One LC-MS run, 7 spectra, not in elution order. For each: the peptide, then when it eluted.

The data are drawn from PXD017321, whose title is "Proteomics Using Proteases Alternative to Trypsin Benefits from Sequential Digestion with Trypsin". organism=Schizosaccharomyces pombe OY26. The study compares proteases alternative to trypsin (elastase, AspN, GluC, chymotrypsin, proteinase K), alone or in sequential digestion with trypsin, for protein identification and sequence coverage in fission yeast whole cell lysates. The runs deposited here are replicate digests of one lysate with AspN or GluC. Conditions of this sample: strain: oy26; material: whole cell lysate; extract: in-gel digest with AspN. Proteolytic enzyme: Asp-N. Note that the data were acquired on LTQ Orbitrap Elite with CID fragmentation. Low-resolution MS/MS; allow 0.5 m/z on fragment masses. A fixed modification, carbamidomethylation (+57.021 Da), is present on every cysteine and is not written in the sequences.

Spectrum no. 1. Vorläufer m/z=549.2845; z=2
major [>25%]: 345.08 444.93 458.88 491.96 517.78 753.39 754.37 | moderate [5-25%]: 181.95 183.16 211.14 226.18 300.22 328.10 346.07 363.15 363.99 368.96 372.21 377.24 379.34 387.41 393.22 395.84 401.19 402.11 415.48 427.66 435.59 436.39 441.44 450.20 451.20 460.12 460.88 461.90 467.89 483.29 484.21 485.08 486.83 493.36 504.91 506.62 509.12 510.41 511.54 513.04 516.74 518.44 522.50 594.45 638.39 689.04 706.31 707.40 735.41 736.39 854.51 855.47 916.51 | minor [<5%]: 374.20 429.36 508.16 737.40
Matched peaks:
y1 181.95
y2 345.08
y7 854.51
y8^2 491.96
b3 372.21
b4 429.36
b7 753.39
b7^2 377.24
b8 916.51
b8^2 458.88
b2-H2O 226.18
b7-H2O 735.41
b7-NH3 736.39
a4 401.19
b7-NH3+i 737.40
b7+i 754.37
Putative peptide: DKKGNPIYY (99%)
Recorded at 49.1 min

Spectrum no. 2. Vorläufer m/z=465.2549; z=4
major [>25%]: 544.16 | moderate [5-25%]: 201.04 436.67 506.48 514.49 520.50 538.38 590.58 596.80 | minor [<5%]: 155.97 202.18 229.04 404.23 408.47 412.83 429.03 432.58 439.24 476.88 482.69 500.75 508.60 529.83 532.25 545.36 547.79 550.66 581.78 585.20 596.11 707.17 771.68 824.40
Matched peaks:
y8^2 476.88
y12^3 506.48
y13^3 544.16
b2 229.04
b10^2 596.80
b14^3 590.58
a2 or y2-NH3 201.04
y13-H2O^3 or y13-NH3^3 538.38
Putative peptide: DILNRFFKTGRYEKA (99%)
Recorded at 69.2 min

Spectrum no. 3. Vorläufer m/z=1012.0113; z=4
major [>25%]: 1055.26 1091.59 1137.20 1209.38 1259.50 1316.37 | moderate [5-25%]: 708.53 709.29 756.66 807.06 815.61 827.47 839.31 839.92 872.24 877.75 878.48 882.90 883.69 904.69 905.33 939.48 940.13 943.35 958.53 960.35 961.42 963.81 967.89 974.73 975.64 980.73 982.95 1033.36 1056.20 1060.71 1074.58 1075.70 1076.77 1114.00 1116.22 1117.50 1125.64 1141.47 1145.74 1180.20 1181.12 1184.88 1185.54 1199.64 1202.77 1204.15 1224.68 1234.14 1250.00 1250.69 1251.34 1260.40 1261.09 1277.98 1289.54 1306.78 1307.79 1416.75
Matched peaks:
y19^2 1055.26
y21^2 1180.20
y23^2 1259.50
y24^3 877.75
b9 1074.58
b10 1145.74
b11 1202.77
b13^2 708.53
b15^2 815.61
b21^2 1141.47
b22^2 1184.88
b11-NH3 1185.54
y23^3 or y15^2 839.92
b9+i 1075.70
Putative peptide: DVEVFRQTVAGNVLTGSYCALSNQGALVHPRTSIQEQ (99%)
Recorded at 97.6 min

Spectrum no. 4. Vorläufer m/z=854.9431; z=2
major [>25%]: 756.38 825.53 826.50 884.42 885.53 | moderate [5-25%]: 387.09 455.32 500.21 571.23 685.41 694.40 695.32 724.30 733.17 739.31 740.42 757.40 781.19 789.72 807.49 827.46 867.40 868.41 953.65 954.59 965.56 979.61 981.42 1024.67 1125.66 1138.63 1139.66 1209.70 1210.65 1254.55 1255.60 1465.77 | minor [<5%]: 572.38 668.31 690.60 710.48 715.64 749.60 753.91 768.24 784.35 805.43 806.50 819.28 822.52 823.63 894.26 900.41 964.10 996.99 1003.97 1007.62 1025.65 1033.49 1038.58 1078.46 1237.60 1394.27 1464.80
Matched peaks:
y4 455.32
y8 825.53
y9 953.65
y10 1024.67
y11 1138.63
y12 1209.70
b4 387.09
b5 500.21
b6 571.23
b7 685.41
b8 756.38
b9 884.42
b10 981.42
b11 1038.58
b12 1125.66
b13 1254.55
b15 1464.80
y7-H2O 710.48
y8-H2O 807.49
y10-NH3 1007.62
b7-NH3 668.31
b8-NH3 739.31
b9-NH3 867.40
b13-NH3 1237.60
b6+i 572.38
b8+i 757.40
y8+i 826.50
b9-NH3+i 868.41
b9+i 885.53
y9+i 954.59
y11+i 1139.66
y12+i 1210.65
b13+i 1255.60
Putative peptide: DAEAIANAQPGSEPLLI (99%)
Recorded at 113.4 min

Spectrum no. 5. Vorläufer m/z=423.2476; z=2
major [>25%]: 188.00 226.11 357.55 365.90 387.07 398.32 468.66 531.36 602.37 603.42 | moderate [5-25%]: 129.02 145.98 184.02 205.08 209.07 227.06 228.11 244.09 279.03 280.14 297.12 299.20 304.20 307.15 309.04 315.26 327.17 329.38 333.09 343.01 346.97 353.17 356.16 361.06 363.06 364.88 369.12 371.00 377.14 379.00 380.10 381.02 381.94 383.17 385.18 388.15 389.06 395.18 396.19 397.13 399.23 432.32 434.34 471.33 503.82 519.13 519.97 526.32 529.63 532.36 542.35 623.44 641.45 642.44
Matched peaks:
y1 205.08
y2 304.20
y3 432.32
y4 531.36
y5 602.37
y6^2 365.90
b2 244.09
b3 315.26
b5 542.35
b6 641.45
b2-H2O 226.11
b3-H2O 297.12
b4-H2O 396.19
b6-H2O 623.44
y4+i 532.36
y5+i 603.42
b6+i 642.44
Putative peptide: DKAVKVW (99%)
Recorded at 49.6 min

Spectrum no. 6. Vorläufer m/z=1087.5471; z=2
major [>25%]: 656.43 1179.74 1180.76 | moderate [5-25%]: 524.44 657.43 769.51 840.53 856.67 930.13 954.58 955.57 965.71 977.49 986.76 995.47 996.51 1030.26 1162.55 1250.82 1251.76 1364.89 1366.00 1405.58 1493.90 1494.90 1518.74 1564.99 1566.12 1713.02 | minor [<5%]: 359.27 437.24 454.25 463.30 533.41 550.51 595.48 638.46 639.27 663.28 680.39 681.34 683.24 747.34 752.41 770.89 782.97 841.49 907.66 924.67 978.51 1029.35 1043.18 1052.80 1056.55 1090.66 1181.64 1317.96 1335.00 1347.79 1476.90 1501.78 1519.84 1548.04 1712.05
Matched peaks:
y3 359.27
y6 656.43
y7 769.51
y8 840.53
y9 954.58
y11 1179.74
y12 1250.82
y13 1364.89
y14 1493.90
y15 1564.99
y15^2 782.97
y16 1712.05
y16^2 856.67
y17^2 930.13
y18^2 965.71
y19^2 1030.26
b4 463.30
b6 681.34
b9 995.47
b13 1405.58
b14 1518.74
b18^2 986.76
y6-H2O 638.46
y7-NH3 752.41
y13-NH3 1347.79
y14-NH3 1476.90
b6-H2O 663.28
b9-H2O 977.49
b14-NH3 1501.78
y6+i 657.43
y8+i 841.49
y9+i 955.57
b9+i 996.51
y11+i 1180.76
y12+i 1251.76
y13+i 1366.00
y14+i 1494.90
b14+i 1519.84
y15+i 1566.12
y16+i 1713.02
Putative peptide: DEAFFAENAPKNALPAERIA (99%)
Recorded at 84.8 min

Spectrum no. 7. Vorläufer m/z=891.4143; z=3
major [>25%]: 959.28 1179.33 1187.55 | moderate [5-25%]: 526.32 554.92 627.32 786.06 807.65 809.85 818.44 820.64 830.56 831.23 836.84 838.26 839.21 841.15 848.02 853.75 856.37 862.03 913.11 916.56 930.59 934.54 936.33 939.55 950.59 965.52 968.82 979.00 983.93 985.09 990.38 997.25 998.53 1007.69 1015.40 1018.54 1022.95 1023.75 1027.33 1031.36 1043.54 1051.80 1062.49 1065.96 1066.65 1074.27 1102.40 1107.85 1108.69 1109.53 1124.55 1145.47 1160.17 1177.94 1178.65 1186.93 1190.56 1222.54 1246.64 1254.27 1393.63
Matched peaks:
y10 1108.69
y15^2 838.26
y18^2 959.28
y20^2 1074.27
b5 526.32
b10 998.53
b11 1145.47
b12 1246.64
b13 1393.63
b24^2 1254.27
y5 or b6 627.32
y19^2 or b20^2 1023.75
y11 or y23^2 1222.54
Putative peptide: DLAPETENGAFTFGNGPQAQGEFKF (99%)
Recorded at 106.8 min